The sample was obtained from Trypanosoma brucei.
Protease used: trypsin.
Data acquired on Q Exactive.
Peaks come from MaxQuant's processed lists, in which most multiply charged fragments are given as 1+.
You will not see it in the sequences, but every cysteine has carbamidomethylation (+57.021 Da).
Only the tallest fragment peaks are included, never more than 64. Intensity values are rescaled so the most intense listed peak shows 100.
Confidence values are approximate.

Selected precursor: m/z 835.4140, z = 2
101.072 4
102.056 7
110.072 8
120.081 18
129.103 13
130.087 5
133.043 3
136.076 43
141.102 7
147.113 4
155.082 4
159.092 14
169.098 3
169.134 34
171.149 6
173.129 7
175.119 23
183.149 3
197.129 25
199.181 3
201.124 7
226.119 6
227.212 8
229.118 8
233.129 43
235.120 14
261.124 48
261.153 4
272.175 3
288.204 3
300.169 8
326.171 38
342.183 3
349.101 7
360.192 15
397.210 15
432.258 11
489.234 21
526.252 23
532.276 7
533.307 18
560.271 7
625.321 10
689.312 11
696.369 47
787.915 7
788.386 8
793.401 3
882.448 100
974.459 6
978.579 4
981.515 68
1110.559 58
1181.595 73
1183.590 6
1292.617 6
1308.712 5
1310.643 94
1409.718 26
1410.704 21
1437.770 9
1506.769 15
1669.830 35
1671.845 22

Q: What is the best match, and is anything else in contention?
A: YPVEAEVWYTGSLR (99%)

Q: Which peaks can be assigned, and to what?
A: 175.12 (y1); 288.20 (y2); 432.26 (y4); 533.31 (y5); 696.37 (y6); 882.45 (y7); 981.52 (y8); 1110.56 (y9); 1181.60 (y10); 1310.64 (y11); 1409.72 (y12); 1506.77 (y13); 261.12 (b2); 360.19 (b3); 489.23 (b4); 560.27 (b5); 689.31 (b6); 788.39 (b7); 974.46 (b8); 1292.62 (y11-H2O); 342.18 (b3-H2O); 233.13 (a2); 532.28 (a5); 1669.83 (p); 169.13 (int. PV-CO); 173.13 (int. SL-CO); 197.13 (int. PV); 201.12 (int. SL); 229.12 (int. VE); 326.17 (int. PVE); 397.21 (int. PVEA); 526.25 (int. PVEAE); 625.32 (int. PVEAEV); 102.06 (E immonium); 136.08 (Y immonium); 159.09 (W immonium)

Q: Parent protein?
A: non-specific serine/threonine protein kinase (Tb09.160.4770, Q38ES8), residues 257 to 270.

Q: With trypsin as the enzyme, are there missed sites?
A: None present.

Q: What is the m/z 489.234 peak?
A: The peak at m/z 489.234 comes from b4, that is, the first 4 residues (YPVE), charge 1+.